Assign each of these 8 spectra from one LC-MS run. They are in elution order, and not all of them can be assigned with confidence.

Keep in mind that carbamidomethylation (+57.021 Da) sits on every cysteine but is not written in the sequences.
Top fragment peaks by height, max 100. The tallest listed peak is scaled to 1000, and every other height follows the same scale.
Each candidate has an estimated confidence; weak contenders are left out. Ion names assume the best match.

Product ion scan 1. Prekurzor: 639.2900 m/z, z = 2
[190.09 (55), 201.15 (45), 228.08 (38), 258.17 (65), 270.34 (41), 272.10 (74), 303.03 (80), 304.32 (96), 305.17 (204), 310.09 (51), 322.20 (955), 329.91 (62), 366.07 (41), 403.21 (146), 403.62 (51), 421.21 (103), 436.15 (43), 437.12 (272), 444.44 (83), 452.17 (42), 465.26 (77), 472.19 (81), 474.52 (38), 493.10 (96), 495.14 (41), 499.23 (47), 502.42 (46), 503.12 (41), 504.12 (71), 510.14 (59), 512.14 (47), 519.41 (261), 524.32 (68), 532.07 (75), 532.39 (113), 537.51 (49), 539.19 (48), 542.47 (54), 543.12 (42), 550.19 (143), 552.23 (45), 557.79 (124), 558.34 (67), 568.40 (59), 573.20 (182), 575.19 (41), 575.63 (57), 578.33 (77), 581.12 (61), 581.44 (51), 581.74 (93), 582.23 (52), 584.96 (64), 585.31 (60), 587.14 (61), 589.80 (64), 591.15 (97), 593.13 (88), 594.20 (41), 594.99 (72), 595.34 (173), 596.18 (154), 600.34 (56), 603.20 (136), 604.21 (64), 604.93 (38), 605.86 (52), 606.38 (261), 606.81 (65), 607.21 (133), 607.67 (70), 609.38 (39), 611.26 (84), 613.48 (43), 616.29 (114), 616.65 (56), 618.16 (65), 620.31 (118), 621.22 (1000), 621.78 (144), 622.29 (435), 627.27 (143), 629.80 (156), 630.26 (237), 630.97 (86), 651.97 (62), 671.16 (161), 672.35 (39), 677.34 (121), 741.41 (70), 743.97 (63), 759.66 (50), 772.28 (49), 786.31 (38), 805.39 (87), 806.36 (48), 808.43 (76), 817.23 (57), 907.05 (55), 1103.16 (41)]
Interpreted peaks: 519.41 [y4] | 606.38 [y5 +S] | 677.34 [y6 +A] | 805.39 [y7 +Q] | 403.21 [y7++] | 201.15 [b2 +AE] | 272.10 [b3 +A] | 472.19 [b5 +AE] | 600.34 [b6 +Q] | 671.16 [b7 +A] | 741.41 [b8-NH3] | 629.80 [parent-H2O++] | 672.35 [b7 iso1] | 806.36 [y7 iso1]
Top candidate: AEAAEQASSEQR picked at isotope +1
Confidence: 0.99
Formula: C49H81N17O23; Intensity explained: 15%; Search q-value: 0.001

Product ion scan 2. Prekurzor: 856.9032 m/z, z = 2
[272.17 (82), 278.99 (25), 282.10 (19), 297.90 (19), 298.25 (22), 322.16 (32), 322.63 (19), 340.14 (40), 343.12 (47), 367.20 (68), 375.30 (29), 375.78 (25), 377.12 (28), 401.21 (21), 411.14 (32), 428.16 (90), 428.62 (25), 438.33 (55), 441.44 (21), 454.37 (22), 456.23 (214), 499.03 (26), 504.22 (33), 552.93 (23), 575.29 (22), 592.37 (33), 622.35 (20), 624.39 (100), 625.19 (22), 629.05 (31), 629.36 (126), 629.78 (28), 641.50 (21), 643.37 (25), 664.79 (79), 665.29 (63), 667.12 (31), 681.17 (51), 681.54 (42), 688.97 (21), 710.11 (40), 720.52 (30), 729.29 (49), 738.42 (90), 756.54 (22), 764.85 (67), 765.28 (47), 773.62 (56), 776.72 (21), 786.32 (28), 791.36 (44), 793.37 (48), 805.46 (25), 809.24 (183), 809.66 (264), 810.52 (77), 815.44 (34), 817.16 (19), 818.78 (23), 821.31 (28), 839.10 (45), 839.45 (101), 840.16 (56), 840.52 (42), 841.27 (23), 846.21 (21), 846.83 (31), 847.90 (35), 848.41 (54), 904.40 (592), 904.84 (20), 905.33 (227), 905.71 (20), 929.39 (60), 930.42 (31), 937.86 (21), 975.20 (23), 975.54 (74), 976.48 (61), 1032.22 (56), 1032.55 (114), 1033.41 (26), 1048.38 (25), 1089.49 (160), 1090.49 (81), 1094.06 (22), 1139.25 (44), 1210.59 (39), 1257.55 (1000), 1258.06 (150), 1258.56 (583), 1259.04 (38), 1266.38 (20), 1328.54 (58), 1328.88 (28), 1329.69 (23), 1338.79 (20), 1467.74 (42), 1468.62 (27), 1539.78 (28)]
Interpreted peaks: 375.30 [y3 +EAR] | 504.22 [y4 +E] | 575.29 [y5 +A] | 904.40 [y8 +P(ox)SE] | 975.54 [y9 +A] | 1032.55 [y10 +G] | 1089.49 [y11 +G] | 1257.55 [y13 +PA] | 629.36 [y13++] | 1328.54 [y14 +A] | 456.23 [b5] | 624.39 [b7 +PA] | 681.54 [b8 +G] | 738.42 [b9 +G] | 809.66 [b10 +A] | 1338.79 [b15] | 1467.74 [b16 +E] | 367.20 [b4-H2O] | 438.33 [b5-H2O] | 428.16 [a5] | 625.19 [b7 iso1] | 810.52 [b10 iso1] | 1033.41 [y10 iso1] | 1090.49 [y11 iso1] | 1468.62 [b16 iso1]
Top candidate: LAAEAPAGGAP(ox)SEAEEAR
Confidence: 0.70

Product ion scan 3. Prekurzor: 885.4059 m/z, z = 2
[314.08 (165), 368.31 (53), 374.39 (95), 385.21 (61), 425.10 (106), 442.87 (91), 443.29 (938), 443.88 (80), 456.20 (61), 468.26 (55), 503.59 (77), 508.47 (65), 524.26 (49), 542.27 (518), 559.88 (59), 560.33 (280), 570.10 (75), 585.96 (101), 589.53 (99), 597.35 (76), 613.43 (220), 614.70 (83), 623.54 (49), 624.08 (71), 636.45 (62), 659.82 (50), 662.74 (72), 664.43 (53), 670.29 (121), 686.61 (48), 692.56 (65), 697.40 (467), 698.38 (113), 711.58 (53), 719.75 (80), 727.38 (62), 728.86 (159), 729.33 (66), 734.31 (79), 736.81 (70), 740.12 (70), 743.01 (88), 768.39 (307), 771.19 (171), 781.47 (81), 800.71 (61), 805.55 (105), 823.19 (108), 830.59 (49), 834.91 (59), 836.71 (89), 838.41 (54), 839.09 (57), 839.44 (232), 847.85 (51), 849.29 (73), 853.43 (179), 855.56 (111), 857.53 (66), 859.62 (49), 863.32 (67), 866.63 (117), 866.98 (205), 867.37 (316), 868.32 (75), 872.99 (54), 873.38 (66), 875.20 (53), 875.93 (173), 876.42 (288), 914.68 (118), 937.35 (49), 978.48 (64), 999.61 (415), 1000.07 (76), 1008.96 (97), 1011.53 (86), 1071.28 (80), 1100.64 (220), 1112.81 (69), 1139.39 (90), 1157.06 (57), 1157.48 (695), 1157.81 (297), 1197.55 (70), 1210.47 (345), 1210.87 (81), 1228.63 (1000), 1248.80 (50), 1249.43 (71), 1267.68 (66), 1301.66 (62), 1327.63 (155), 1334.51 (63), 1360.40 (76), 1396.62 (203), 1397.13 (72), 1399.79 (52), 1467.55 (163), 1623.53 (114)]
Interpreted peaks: 374.39 [y4] | 560.33 [y6 +GE] | 697.40 [y7 +H] | 768.39 [y8 +A] | 839.44 [y9 +A] | 999.61 [y10 +C] | 1100.64 [y11 +T] | 1157.48 [y12 +G] | 1228.63 [y13 +A] | 614.70 [y13++] | 1327.63 [y14 +V] | 664.43 [y14++] | 728.86 [y15++ +E] | 314.08 [b3 +(fo)-GID] | 443.29 [b4 +E] | 542.27 [b5 +V] | 613.43 [b6 +A] | 670.29 [b7 +G] | 771.19 [b8 +T] | 1210.47 [b12] | 1267.68 [b13 +G] | 1396.62 [b14 +E] | 1467.55 [b15 +A] | 1623.53 [b17 +GV] | 425.10 [b4-H2O] | 524.26 [b5-H2O] | 1249.43 [b13-H2O] | 876.42 [parent-H2O++] | 698.38 [y7 iso1]
Top candidate: (fo)-GIDEVAGTCAAHGEAGVK
Confidence: 0.90
Formula: C72H116N22O28S; Intensity explained: 57%; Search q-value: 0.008

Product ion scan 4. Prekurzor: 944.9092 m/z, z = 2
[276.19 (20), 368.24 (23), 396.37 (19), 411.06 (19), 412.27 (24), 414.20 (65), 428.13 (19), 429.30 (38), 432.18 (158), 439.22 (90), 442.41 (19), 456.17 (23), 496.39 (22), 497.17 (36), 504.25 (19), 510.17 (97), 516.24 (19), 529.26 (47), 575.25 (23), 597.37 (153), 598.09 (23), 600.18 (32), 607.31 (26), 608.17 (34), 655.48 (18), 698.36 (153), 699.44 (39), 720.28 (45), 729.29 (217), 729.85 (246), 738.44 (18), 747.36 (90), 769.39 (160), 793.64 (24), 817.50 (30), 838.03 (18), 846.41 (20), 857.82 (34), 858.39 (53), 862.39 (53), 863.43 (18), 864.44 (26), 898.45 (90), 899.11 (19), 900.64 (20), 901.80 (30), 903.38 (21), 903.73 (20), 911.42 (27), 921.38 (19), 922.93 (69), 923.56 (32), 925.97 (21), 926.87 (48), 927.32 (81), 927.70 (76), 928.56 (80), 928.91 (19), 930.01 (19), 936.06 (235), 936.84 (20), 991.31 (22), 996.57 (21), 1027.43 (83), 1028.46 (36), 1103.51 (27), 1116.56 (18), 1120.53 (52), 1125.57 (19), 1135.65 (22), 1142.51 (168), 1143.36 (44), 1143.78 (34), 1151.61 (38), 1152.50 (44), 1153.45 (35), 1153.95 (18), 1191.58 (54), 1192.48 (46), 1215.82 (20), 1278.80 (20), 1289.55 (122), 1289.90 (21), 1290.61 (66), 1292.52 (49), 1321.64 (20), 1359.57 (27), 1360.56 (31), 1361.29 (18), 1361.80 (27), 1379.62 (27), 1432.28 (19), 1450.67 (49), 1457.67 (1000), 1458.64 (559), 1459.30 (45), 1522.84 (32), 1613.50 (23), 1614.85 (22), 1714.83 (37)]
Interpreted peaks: 276.19 [y2 +TR] | 439.22 [y3 +Y] | 510.17 [y4 +A] | 597.37 [y5 +S] | 698.36 [y6 +T] | 769.39 [y7 +A] | 898.45 [y8 +E] | 1027.43 [y9 +E] | 1142.51 [y10 +D] | 1289.55 [y11 +F] | 1360.56 [y12 +A] | 1457.67 [y13 +P] | 432.18 [b5] | 529.26 [b6 +P] | 600.18 [b7 +A] | 747.36 [b8 +F] | 862.39 [b9 +D] | 991.31 [b10 +E] | 1120.53 [b11 +E] | 1191.58 [b12 +A] | 1292.52 [b13 +T] | 1379.62 [b14 +S] | 1450.67 [b15 +A] | 414.20 [b5-H2O] | 729.29 [b8-H2O] | 936.06 [parent-H2O++] | 699.44 [y6 iso1] | 863.43 [b9 iso1] | 1028.46 [y9 iso1] | 1143.36 [y10 iso1] | 1192.48 [b12 iso1] | 1458.64 [y13 iso1]
Top candidate: SSAGEPAFDEEATSAYTR
Confidence: 0.99
Formula: C79H117N21O33; Intensity explained: 65%; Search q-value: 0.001; Specificity: one end was not made by the enzyme

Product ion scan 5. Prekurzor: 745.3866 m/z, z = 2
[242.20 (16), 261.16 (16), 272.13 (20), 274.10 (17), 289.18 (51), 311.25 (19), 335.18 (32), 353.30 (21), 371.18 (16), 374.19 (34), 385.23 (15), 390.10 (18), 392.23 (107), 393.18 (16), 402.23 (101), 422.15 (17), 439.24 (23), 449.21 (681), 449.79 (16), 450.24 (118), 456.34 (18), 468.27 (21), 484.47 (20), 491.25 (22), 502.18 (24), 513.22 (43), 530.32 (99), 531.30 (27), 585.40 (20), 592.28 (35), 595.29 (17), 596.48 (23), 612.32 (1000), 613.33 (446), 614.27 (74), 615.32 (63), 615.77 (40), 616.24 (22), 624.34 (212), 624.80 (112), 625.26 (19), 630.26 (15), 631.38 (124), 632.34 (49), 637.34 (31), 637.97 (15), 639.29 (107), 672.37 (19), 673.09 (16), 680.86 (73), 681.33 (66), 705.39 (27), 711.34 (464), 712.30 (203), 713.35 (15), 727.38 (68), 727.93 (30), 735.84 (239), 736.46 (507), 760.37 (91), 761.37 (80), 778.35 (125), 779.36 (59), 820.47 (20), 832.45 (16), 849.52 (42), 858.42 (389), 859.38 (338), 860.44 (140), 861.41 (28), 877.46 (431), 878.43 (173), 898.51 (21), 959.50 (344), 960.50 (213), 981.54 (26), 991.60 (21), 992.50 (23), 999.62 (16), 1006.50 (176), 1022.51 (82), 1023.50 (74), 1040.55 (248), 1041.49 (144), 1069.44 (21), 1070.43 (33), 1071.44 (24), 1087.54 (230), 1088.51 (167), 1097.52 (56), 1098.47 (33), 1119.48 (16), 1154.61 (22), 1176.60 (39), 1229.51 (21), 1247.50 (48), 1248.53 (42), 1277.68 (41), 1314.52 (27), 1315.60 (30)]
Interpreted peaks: 491.25 [y5] | 592.28 [y6 +T] | 705.39 [y7 +L] | 877.46 [y9 +GD] | 439.24 [y9++] | 1006.50 [y10 +E] | 1176.60 [y12 +GI] | 1277.68 [y13 +T] | 639.29 [y13++] | 484.47 [b5] | 898.51 [b9] | 1229.51 [b12 +TTE] | 981.54 [b10-H2O] | 736.46 [parent-H2O++] | 878.43 [y9 iso1]
Top candidate: VLTGIEGDLTTEGGK
Confidence: 0.99
Formula: C63H108N16O25; Intensity explained: 17%; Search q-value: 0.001; Specificity: one end was not made by the enzyme

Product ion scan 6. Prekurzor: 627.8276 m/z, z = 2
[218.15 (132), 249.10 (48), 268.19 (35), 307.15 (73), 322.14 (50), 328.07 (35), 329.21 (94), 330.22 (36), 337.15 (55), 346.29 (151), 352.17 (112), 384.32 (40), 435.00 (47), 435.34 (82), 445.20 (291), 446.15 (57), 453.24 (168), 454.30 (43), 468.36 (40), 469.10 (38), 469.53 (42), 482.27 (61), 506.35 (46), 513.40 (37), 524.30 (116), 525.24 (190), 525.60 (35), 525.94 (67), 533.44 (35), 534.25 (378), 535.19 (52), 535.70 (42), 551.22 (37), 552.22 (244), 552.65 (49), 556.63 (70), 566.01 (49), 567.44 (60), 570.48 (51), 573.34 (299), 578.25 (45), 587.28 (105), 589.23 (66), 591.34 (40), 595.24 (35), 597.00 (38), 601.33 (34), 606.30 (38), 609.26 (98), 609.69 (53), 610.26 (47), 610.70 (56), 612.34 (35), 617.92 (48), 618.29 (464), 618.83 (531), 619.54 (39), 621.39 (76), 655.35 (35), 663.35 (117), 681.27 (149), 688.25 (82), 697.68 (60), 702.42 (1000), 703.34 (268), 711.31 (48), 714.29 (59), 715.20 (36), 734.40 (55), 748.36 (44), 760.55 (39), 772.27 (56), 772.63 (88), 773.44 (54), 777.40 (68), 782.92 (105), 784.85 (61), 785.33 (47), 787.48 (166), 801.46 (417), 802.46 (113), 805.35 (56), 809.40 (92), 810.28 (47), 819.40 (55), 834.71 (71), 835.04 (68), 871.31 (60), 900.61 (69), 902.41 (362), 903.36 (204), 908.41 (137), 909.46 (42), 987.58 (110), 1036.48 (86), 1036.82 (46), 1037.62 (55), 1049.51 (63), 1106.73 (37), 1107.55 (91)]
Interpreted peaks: 218.15 [y2 +AK] | 346.29 [y3 +Q] | 445.20 [y4 +V] | 573.34 [y5 +Q] | 702.42 [y6 +E] | 801.46 [y7 +V] | 902.41 [y8 +T] | 1049.51 [y9 +F] | 525.24 [y9++] | 352.17 [b3 +FGF] | 453.24 [b4 +T] | 552.22 [b5 +V] | 681.27 [b6 +E] | 809.40 [b7 +Q] | 908.41 [b8 +V] | 1036.48 [b9 +Q] | 1107.55 [b10 +A] | 329.21 [y3-NH3] | 435.34 [b4-H2O] | 534.25 [b5-H2O] | 663.35 [b6-H2O] | 524.30 [a5] | 618.29 [parent-H2O++] | 446.15 [y4 iso1] | 454.30 [b4 iso1] | 535.19 [b5-H2O iso1] | 703.34 [y6 iso1] | 802.46 [y7 iso1] | 810.28 [b7 iso1] | 903.36 [y8 iso1] | 909.46 [b8 iso1]
Top candidate: FGFTVEQVQAK picked at isotope +1
Confidence: 0.99
Formula: C58H88N14O17; Intensity explained: 59%; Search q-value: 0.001

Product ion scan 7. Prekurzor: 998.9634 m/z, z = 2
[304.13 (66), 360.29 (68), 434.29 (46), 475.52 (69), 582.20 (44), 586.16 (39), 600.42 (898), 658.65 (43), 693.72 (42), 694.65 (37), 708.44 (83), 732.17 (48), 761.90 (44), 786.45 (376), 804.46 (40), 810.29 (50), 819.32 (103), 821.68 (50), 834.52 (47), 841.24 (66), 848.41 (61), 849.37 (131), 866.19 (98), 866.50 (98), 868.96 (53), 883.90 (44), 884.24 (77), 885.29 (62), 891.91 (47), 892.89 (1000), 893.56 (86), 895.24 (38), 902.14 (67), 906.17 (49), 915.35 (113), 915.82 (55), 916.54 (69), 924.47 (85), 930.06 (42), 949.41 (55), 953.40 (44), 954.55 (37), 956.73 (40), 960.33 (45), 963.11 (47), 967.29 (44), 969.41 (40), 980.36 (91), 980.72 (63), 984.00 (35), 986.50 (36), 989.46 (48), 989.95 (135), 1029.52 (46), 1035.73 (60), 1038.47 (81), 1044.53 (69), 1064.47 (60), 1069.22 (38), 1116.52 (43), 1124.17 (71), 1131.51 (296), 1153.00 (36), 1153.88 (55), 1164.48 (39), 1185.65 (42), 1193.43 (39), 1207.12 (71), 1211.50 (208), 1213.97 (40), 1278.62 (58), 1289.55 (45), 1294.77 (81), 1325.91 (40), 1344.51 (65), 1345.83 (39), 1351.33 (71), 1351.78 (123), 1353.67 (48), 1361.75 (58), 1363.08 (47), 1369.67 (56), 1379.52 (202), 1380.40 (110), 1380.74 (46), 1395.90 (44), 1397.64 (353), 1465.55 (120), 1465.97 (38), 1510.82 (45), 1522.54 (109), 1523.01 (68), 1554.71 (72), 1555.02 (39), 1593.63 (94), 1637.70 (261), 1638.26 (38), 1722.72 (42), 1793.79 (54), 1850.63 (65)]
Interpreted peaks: 600.42 [y6] | 786.45 [y7 +W] | 915.35 [y8 +E] | 1044.53 [y9 +E] | 1131.51 [y10 +S] | 1294.77 [y11 +Y] | 1351.78 [y12 +G] | 1465.55 [y13 +N] | 1522.54 [y14 +G] | 761.90 [y14++] | 1637.70 [y15 +N(deam)] | 819.32 [y15++] | 892.89 [y16++ +F] | 360.29 [b3 +VIF] | 866.50 [b8] | 953.40 [b9 +S] | 1211.50 [b11 +EE] | 1397.64 [b12 +W] | 1593.63 [b14 +PV] | 1722.72 [b15 +E] | 1793.79 [b16 +A] | 848.41 [b8-H2O] | 849.37 [b8-NH3] | 1064.47 [b10-H2O] | 1193.43 [b11-H2O] | 1379.52 [b12-H2O] | 989.95 [parent-H2O++] | 1380.40 [b12-H2O iso1]
Top candidate: VIFN(deam)GNGYSEEWPVEAGK
Confidence: 0.98
Formula: C91H129N21O30; Intensity explained: 58%; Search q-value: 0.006

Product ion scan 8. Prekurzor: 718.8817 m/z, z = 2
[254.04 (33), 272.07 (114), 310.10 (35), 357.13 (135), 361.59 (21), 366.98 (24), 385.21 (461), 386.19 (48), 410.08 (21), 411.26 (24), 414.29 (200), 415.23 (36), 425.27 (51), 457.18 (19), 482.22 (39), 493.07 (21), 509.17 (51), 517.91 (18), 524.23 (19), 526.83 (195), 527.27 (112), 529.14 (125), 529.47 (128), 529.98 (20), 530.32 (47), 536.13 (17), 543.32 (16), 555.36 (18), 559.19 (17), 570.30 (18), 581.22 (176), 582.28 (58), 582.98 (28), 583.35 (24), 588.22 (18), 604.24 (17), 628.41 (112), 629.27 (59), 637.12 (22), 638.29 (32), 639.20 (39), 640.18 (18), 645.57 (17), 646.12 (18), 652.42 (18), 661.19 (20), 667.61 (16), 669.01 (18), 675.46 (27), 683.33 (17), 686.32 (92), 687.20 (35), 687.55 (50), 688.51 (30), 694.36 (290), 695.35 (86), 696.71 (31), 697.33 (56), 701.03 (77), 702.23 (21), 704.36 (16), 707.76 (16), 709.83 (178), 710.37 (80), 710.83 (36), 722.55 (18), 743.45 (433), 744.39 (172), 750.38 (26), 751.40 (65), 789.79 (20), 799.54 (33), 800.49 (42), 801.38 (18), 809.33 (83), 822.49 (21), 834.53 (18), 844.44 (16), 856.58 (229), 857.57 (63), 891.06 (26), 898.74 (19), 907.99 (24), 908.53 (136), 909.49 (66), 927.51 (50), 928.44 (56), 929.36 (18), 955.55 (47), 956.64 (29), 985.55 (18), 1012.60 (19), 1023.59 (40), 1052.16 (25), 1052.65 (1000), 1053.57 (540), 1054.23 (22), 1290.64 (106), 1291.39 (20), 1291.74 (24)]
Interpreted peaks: 414.29 [y4] | 529.47 [y5 +D] | 628.41 [y6 +V] | 743.45 [y7 +D] | 856.58 [y8 +I] | 955.55 [y9 +V] | 1052.65 [y10 +P] | 526.83 [y10++] | 272.07 [b2 +(fo)-QD] | 385.21 [b3 +L] | 482.22 [b4 +P] | 581.22 [b5 +V] | 694.36 [b6 +I] | 809.33 [b7 +D] | 908.53 [b8 +V] | 1023.59 [b9 +D] | 1290.64 [b12 +PAV] | 254.04 [b2-H2O] | 357.13 [a3] | 709.83 [parent-H2O++] | 386.19 [b3 iso1] | 415.23 [y4 iso1] | 582.28 [b5 iso1] | 629.27 [y6 iso1] | 695.35 [b6 iso1] | 744.39 [y7 iso1] | 857.57 [y8 iso1] | 909.49 [b8 iso1] | 956.64 [y9 iso1] | 1053.57 [y10 iso1]
Top candidate: (fo)-QDLPVIDVDPAVK
Confidence: 0.90
Formula: C64H105N15O22; Intensity explained: 71%; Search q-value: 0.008

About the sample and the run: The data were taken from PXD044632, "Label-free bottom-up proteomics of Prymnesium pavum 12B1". Sample: Prymnesium parvum. Bottom-up label-free proteomics of the haptophyte alga Prymnesium parvum strain 12B1, aimed at finding tryptic peptides that confirm expression of the putative giant PKZILLA polyketide synthase proteins. One cell pellet was digested and injected three times as technical replicates. Sample conditions: strain: 12B1; material: lyophilized cell pellet; extract: tryptic peptides (urea/SDS lysate). Digestion was done with trypsin. Instrument = Orbitrap Fusion; fragmentation = CID. Fragments were measured at unit resolution, so match them within 0.5 m/z.